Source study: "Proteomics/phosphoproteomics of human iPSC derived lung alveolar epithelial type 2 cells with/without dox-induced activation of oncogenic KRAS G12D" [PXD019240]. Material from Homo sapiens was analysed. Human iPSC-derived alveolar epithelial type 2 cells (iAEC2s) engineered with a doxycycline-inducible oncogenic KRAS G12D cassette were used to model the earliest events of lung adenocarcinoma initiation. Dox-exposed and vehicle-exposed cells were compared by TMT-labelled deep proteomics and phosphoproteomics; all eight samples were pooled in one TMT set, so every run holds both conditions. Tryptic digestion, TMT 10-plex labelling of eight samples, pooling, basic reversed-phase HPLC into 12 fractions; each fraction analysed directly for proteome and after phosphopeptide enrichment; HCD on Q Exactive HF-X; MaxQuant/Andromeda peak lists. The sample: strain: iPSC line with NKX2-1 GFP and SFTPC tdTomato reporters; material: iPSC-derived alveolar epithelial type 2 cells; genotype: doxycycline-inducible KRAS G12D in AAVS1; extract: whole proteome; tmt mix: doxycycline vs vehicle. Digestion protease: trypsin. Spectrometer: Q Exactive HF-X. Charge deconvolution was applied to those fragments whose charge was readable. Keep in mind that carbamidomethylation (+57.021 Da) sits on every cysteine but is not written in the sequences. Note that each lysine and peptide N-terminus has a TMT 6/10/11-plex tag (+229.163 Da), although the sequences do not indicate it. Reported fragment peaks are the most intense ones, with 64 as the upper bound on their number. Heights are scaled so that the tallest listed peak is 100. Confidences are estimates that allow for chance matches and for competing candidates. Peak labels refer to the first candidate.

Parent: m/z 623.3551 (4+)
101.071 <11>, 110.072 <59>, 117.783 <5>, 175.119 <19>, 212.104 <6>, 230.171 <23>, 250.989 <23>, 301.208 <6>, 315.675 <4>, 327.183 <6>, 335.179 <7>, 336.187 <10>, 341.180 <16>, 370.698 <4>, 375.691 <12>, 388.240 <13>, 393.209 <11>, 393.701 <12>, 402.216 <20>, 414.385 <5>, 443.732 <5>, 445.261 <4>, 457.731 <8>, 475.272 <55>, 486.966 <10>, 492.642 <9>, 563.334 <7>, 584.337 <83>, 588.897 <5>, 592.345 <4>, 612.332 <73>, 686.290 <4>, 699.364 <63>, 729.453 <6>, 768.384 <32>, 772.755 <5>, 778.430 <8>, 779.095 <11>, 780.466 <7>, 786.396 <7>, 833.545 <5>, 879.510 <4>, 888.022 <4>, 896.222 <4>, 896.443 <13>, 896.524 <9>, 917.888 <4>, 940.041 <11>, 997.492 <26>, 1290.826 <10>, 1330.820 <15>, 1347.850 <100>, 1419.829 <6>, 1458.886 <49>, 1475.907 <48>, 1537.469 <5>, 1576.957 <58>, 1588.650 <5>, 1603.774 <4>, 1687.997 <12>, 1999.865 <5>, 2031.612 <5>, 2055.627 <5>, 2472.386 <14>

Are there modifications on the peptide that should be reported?
None to report.

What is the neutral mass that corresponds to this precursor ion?
A neutral mass of 2489.391 Da follows from (m/z − 1.00728) × 4.

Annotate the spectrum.
y1 +R	175.119
y6++	588.897
y8 +GG	1290.826
y9 +G	1347.850
y10 +Q	1475.907
y10+++	492.642
y11 +T	1576.957
y13++ +SQ	896.524
y14++ +S	940.041
b1 +A	301.208
b2 +S	388.240
b3 +S	475.272
b4 +H	612.332
b5 +S	699.364
b6 +S	786.396
b6++	393.701
b7++ +Q	457.731
y9-NH3	1330.820
y10-NH3	1458.886
y10-H2O++	729.453
y11-NH3++	780.466
y12-NH3	1687.997
y13-NH3++	888.022
b5-H2O++	341.180
b6-H2O	768.384
b7-H2O	896.443
b8-H2O	997.492
a4	584.337
Q immonium	101.071
H immonium	110.072
whole tag	230.171

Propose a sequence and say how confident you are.
ASSHSSQTQGGGSVTKKR (0.99)

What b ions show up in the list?
b1, b2, b3, b4, b5, b6 and b7.